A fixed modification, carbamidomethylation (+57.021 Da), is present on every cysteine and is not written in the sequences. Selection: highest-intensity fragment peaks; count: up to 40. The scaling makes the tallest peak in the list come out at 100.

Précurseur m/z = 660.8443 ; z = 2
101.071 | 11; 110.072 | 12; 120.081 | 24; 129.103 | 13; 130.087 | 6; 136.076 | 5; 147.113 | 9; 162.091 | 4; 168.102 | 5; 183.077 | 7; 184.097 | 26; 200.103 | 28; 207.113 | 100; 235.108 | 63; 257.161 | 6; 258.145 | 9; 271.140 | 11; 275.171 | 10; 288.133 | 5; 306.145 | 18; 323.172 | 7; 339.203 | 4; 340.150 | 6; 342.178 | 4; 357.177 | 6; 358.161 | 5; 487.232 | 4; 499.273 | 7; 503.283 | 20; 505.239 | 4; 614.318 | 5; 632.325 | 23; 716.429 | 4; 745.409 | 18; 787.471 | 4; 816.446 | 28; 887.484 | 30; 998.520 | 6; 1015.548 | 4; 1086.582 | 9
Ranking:
#1 SFAQAAIEK(succ)QK, probability 99%
Chemical formula: C58H93N15O20; Calculated monoisotopic mass: 1319.6721 Da; Error: +1.5 ppm; Share of listed intensity explained: 86%; Cleavages seen: 9 of 10; Protein: Isoleucine--tRNA ligase, mitochondrial (Iars2, Q8BIJ6); Location: 186-196; Precursor neutral mass: 1319.674 Da; Order not shown by the fragments: S1-F2
Labelled peaks: 207.113 a2, 235.108 b2, 887.484 y7, 816.446 y6, 200.103 internal AQ, 120.081 Imm-F, 632.325 y4, 503.283 y3, 745.409 y5, 306.145 b3, 129.103 y1-H2O, 101.071 Imm-Q, 271.140 internal AQA, 275.171 y2, 1086.582 y9, 258.145 y2-NH3, 147.113 y1, 499.273 y8-H2O++, 998.520 y8-NH3, 340.150 internal EK(succ)-H2O, 257.161 y2-H2O, 130.087 y1-NH3, 357.177 internal K(succ)Q, 358.161 internal EK(succ), 288.133 b3-H2O, 614.318 y4-H2O, 1015.548 y8, 342.178 internal AQAA, 487.232 b5-H2O, 505.239 b5

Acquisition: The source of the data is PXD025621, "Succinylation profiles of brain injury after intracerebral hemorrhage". The sample was taken from Mus musculus. Brain tissue lysed in urea buffer with nicotinamide and trichostatin A, trypsin-digested, succinyllysine peptides enriched with antibody beads, C18 ZipTip desalting; EASY-nLC 1200 reverse-phase gradient, Q Exactive HF(-X) data-dependent HCD, label-free quantification. Recorded for this sample: strain: C57BL/6; material: brain tissue; treatment: sham (saline injection); time: 3 days after surgery; extract: succinyllysine-enriched peptides. enzyme=trypsin. The instrument in this experiment was Q Exactive HF; ions were fragmented by HCD.